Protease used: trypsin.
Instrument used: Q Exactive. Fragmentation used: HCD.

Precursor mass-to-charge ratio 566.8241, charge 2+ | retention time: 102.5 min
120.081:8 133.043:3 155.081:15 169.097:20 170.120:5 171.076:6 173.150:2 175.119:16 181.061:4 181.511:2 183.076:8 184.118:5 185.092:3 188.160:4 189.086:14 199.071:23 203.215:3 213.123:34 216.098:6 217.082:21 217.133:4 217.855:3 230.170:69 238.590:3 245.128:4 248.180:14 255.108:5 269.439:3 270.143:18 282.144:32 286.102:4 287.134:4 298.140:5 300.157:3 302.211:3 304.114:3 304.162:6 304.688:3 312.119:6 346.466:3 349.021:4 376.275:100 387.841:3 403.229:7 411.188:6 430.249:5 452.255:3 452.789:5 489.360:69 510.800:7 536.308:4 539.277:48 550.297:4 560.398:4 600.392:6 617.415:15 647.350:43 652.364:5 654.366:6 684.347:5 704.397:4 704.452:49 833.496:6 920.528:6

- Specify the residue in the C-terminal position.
  It is lysine (K).

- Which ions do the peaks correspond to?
  376.275 y1, 489.360 y2, 617.415 y3, 704.452 y4, 833.496 y5, 920.528 y6, 213.123 b2, 300.157 b3, 600.392 y3-NH3, 452.255 y6-NH3++, 282.144 b3-H2O, 411.188 b4-H2O, 189.086 internal SE-CO, 199.071 internal SE-H2O, 216.098 internal SQ, 217.082 internal SE, 286.102 internal SES-H2O, 304.114 internal SES, 230.170 intact tag

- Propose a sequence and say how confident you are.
  (ac)-AVSESQLK(tmt) [99%]

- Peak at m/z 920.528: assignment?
  The peak at m/z 920.528 is assigned to y6, which represents the last 6 residues (SESQLK), charge 1+.

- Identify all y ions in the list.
  y1, y2, y3, y4, y5 and y6.

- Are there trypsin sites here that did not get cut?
  None present.

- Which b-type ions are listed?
  b2 and b3.